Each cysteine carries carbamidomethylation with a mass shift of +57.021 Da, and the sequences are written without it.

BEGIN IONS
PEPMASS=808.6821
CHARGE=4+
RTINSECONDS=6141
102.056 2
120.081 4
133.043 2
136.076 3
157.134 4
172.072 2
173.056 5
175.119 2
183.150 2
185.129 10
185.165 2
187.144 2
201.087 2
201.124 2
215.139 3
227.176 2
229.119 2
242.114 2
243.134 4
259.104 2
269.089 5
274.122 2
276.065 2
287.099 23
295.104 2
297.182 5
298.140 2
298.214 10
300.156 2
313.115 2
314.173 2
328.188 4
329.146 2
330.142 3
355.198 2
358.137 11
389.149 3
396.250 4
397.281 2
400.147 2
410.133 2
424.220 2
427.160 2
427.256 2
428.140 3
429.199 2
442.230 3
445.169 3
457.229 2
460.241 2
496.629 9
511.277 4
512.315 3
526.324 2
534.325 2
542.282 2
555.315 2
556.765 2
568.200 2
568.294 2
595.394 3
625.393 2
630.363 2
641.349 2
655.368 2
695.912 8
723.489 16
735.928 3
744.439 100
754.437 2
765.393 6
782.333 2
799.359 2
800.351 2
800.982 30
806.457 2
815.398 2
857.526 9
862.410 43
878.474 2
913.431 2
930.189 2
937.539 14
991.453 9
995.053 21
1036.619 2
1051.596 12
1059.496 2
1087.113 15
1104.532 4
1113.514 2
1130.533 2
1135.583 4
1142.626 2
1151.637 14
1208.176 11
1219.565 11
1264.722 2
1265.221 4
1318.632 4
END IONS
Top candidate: DGNASGTTLLEALDCILPPTRPTDKPLRLP
ID confidence: secure, 99%
Could also be: -
Precursor mass error: +0.7 ppm; Explained intensity: 69%; Bond coverage: 18 of 29; Stretches of unproven order: D1-G2, G6-T8, P19-R21, P22-D24, P26-P30
Peak assignments: y13++ 744.44, y14++ 800.98, b3+ 287.10, y17++ 995.05, y6+ 723.49, y19++ 1087.11, y16++ 937.54, y20++ 1151.64, y18++ 1051.60, b4+ 358.14, y21++ 1208.18, internal AL 185.13, y15++ 857.53, y13+++ 496.63, y12++ 695.91, b3-H2O+ 269.09, b2+ 173.06, y22++ M+1 1265.22, internal AL-CO 157.13, internal LE 243.13, b5+ 445.17, a4+ 330.14, y13-NH3++ 735.93, b5-NH3+ 428.14, internal TL 215.14, internal PTDK 442.23, y5+ 595.39, internal LDC 389.15, internal ALD 300.16, imm C(cam) 133.04, internal GN 172.07, b12-NH3+ 1113.51, b5-H2O+ 427.16, internal LEA 314.17, internal LLEA 427.26, b9-H2O+ 799.36, b12+ 1130.53, y22++ 1264.72, internal EALD 429.20, internal DC 276.07, b11+ 1059.50, b10-NH3+ 913.43, a3+ 259.10, internal CI 274.12, internal LD-CO 201.12, internal LD 229.12, internal LL 227.18, imm E 102.06, b9-NH3+ 800.35, y20-H2O++ 1142.63, y9+ 1036.62, internal TL-CO 187.14, internal EA 201.09, y14+++ 534.33

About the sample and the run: This one is from Homo sapiens. Experimental condition: material: kidney tissue; method: LC-MS/MS, Q Exactive HF. Fragmentation technique: HCD.